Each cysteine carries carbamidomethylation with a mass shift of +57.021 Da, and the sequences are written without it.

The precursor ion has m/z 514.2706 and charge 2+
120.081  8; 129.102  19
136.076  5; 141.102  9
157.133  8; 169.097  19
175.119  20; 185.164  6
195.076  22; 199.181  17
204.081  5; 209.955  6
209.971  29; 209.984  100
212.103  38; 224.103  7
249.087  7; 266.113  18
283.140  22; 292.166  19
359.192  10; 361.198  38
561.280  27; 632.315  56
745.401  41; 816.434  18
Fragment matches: y(1) 175.119, y(2) 361.198, y(4) 561.280, y(5) 632.315, y(6) 745.401, y(7) 816.434, b(2) 212.103, b(3) 283.140, b(2)-NH3 195.076, b(3)-NH3 266.113, int PA-CO 141.102, int PA 169.097
Leading candidate: NPALAAEWR, probability 99%
Formula: C46H70N14O13; Calculated mass: 1026.5247 Da; Precursor error: +1.9 ppm; Order not shown by the fragments: N1-P2, A6-E7

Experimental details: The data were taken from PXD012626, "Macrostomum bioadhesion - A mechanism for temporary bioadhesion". The sample material stems from Macrostomum lignano. Sample details: strain: DV1; material: tail tissue; extract: deglycosylated. Peptides were generated by digestion with trypsin. These are HCD spectra acquired on Q Exactive.